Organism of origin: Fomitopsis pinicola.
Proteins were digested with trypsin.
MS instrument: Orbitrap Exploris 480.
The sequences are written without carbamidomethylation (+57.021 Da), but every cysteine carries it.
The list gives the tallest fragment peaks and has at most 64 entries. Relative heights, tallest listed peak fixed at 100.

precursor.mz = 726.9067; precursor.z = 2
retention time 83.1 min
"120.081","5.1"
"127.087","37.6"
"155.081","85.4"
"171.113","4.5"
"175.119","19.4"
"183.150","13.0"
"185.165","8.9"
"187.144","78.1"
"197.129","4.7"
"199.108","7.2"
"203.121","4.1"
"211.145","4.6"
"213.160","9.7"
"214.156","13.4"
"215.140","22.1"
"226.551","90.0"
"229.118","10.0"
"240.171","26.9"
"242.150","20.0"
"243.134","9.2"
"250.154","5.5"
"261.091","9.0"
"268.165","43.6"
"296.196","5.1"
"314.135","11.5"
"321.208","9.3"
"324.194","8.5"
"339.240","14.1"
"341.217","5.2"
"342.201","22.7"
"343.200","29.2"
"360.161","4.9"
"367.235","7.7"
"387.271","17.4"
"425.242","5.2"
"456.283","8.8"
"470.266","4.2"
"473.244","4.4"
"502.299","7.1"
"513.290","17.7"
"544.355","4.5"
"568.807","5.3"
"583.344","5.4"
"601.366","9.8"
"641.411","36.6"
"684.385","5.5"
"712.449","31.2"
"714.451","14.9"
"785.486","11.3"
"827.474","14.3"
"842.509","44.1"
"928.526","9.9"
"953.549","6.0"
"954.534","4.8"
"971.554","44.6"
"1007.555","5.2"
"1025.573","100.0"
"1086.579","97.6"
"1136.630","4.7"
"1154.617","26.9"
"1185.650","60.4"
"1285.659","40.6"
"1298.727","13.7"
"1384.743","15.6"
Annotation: 127.087 (a2), 155.081 (b2), 175.119 (y1), 183.150 (int(PI-CO)), 185.165 (int(IV-CO)), 211.145 (int(PI)), 213.160 (int(IV)), 240.171 (a3), 242.150 (int(GAL)), 250.154 (b3-H2O), 268.165 (b3), 339.240 (a4), 341.217 (int(GALV)), 367.235 (b4), 387.271 (y3), 425.242 (int(PIVD)), 502.299 (y4), 601.366 (y5), 714.451 (y6), 785.486 (y7), 842.509 (y8), 953.549 (y9-H2O), 954.534 (y9-NH3), 971.554 (y9), 1086.579 (y10), 1185.650 (y11), 1298.727 (y12)
Likeliest peptide: GPIVDEGALVDVLR [99%]
PTMs: none; Error: +0.3 ppm; Intensity explained: 48%; Bonds covered: 11 of 13; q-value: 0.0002
Probable co-eluting peptide: TIQLVELVMEPTDAPGALKR (3+, m/z 727.74): 215.140 (b2), 343.200 (b3), 456.283 (b4), 544.355 (y5), 641.411 (y6), 712.449 (y7), 827.474 (y8), 928.526 (y9), 1025.573 (y10), 1154.617 (y11), 1285.659 (y12)